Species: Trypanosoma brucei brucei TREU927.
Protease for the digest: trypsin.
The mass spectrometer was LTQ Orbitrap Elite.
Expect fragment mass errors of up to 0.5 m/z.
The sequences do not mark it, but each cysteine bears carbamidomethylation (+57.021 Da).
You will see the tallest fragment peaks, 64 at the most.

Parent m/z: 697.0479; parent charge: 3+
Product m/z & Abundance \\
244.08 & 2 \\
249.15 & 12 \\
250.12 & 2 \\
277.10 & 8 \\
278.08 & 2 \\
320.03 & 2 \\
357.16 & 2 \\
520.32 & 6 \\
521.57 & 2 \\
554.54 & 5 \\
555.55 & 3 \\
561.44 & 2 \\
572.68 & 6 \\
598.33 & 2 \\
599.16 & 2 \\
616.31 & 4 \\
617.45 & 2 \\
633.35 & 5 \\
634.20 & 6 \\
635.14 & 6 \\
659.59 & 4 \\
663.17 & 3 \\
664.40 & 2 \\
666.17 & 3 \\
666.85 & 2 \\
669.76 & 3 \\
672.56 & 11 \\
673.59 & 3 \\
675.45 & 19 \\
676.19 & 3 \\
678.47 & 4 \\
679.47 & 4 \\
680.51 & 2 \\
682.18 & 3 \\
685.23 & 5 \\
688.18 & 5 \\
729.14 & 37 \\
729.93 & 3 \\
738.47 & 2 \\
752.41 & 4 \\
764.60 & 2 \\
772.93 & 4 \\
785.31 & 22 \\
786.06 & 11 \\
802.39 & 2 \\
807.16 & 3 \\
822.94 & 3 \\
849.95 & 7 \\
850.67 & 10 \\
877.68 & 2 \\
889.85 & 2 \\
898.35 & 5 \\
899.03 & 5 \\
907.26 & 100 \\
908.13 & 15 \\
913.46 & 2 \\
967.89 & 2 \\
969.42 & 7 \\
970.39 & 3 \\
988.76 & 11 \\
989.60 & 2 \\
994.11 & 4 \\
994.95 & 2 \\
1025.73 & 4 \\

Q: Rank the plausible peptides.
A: LYNEIIEATTIKPWLER
Certainty: very high

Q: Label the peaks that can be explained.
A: y15++ (907.26), y12++ (729.14), y13++ (785.31), a2 (249.15), y16++ (988.76), y11++ (672.56), b2 (277.10), y14++ (849.95), b4 (520.32), b5 (633.35), b5-NH3 (616.31)

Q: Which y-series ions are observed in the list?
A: y11, y12, y13, y14, y15 and y16.

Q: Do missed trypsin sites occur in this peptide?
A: No missed sites.